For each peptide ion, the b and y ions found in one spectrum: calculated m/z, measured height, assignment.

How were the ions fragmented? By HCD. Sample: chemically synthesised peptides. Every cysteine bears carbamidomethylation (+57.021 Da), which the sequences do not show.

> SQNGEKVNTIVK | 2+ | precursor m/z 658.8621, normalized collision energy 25
147.11;1.00(y1) 216.10;0.67(b2)
246.18;0.67(y2) 551.32;1.00(y10²⁺)
801.52;0.33(y7) 958.46;0.33(b9)
987.58;0.33(y9) 1071.54;0.67(b10)
1101.63;0.67(y10) 1170.61;0.33(b11)

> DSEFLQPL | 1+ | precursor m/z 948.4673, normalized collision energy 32
132.10;0.10(y1) 203.07;0.11(b2)
229.15;0.43(y2) 332.11;1.00(b3)
479.18;0.78(b4) 592.26;0.30(b5)

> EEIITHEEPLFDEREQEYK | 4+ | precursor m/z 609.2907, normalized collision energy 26
147.11;0.02(y1) 259.09;0.08(b2)
310.18;0.12(y2) 362.19;0.01(b6²⁺)
415.19;0.02(y9³⁺) 485.24;0.18(y11³⁺)
491.23;0.29(b8²⁺) 548.75;0.04(y8²⁺)
616.95;0.26(y14³⁺) 622.28;0.24(y9²⁺)
623.30;0.06(b15³⁺) 650.63;1.00(y15³⁺)
678.83;0.09(y10²⁺) 688.33;0.82(y16³⁺)
723.37;0.02(b6) 726.02;0.41(y17³⁺)
727.35;0.44(b12²⁺) 769.04;0.03(y18³⁺)
791.87;0.04(b13²⁺) 856.39;0.13(y13²⁺)
924.92;0.04(y14²⁺) 934.44;0.02(b15²⁺)
975.45;0.03(y15²⁺) 981.46;0.01(y7)

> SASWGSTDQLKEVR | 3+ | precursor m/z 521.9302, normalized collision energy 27
159.08;0.17(b2) 175.12;0.02(y1)
274.19;0.08(y2) 386.74;0.02(y6²⁺)
403.23;0.03(y3) 444.25;0.02(y7²⁺)
494.77;0.04(y8²⁺) 531.32;0.03(y4)
538.29;0.10(y9²⁺) 566.80;1.00(y10²⁺)
644.41;0.02(y5) 659.84;0.34(y11²⁺)
703.36;0.55(y12²⁺) 738.88;0.01(y13²⁺)
772.47;0.02(y6) 887.49;0.02(y7)
988.54;0.02(y8) 1075.57;0.01(y9)
1132.60;0.04(y10)

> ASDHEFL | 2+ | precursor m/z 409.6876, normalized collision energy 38
132.10;0.77(y1) 159.08;0.20(b2)
279.17;0.09(y2) 411.16;0.56(b4)
540.20;1.00(b5) 545.27;0.15(y4)
660.30;0.12(y5) 687.27;0.18(b6)
747.33;0.10(y6)

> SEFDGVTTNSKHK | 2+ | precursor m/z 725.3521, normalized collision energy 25
147.11;0.08(y1) 217.08;0.41(b2)
284.17;0.27(y2) 479.18;0.24(b4)
486.27;0.12(y9²⁺) 543.78;0.10(y10²⁺)
617.31;1.00(y11²⁺) 635.27;0.22(b6)
652.30;0.06(b12²⁺) 714.39;0.12(y6)
815.44;0.86(y7) 914.51;0.06(y8)
971.53;0.35(y9) 1086.55;0.22(y10)
1166.53;0.06(b11) 1233.62;0.10(y11)

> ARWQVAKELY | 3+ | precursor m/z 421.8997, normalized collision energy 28
182.08;0.62(y1) 207.62;0.03(b3²⁺)
228.15;0.16(b2) 271.65;0.16(b4²⁺)
295.17;0.03(y2) 312.17;0.03(y5²⁺)
321.18;0.03(b5²⁺) 361.71;0.02(y6²⁺)
414.22;0.13(b3) 424.21;0.03(y3)
485.27;0.33(b8²⁺) 541.81;0.36(b9²⁺)
542.28;1.00(b4) 552.30;0.24(y4)
596.83;0.02(y9²⁺) 623.34;0.63(y5)
641.35;0.25(b5) 712.39;0.33(b6)
722.41;0.19(y6) 840.48;0.07(b7)
969.53;0.02(b8)

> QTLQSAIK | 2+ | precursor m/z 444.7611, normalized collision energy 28
147.11;0.62(y1) 230.11;0.08(b2)
260.20;0.27(y2) 273.67;0.06(y5²⁺)
330.21;0.23(y6²⁺) 331.23;0.18(y3)
343.20;0.17(b3) 418.27;1.00(y4)
546.32;0.69(y5) 558.29;0.02(b5)
659.41;0.66(y6) 742.41;0.02(b7)
760.46;0.18(y7)

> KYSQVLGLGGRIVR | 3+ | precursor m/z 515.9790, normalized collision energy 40
175.12;0.41(y1) 274.19;0.03(y2)
292.17;0.06(b2) 329.21;0.02(y6²⁺)
385.75;0.03(y7²⁺) 387.27;0.05(y3)
414.26;0.11(y8²⁺) 470.81;0.23(y9²⁺)
520.34;0.21(y10²⁺) 584.37;0.18(y11²⁺)
606.32;0.01(b5) 627.89;1.00(y12²⁺)
657.42;0.05(y6) 709.42;0.67(y13²⁺)
770.50;0.02(y7) 827.52;0.11(y8)
940.61;0.08(y9) 1039.67;0.03(y10)

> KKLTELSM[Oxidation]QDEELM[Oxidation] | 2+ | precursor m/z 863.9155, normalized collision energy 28
166.05;1.00(y1) 257.20;0.06(b2)
279.14;0.68(y2) 370.28;0.09(b3)
408.18;0.05(y3) 471.33;0.07(b4)
537.22;0.07(y4) 595.81;0.12(b10²⁺)
600.37;0.14(b5) 660.33;0.19(b11²⁺)
713.46;0.30(b6) 724.85;0.62(b12²⁺)
780.31;0.05(y6) 781.39;0.66(b13²⁺)
800.49;0.10(b7) 1075.58;0.07(b9)
1190.61;0.09(b10) 1319.65;0.05(b11)
1448.69;0.10(b12) 1561.78;0.06(b13)

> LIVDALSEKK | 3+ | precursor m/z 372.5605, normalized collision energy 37
147.11;0.35(y1) 227.18;0.28(b2)
246.14;0.02(y4²⁺) 275.21;1.00(y2)
302.69;0.03(y5²⁺) 326.24;0.01(b3)
338.21;0.03(y6²⁺) 395.72;0.03(y7²⁺)
404.25;0.17(y3) 441.27;0.04(b4)
491.28;0.84(y4) 604.37;0.27(y5)
675.40;0.38(y6) 790.43;0.54(y7)
889.50;0.07(y8)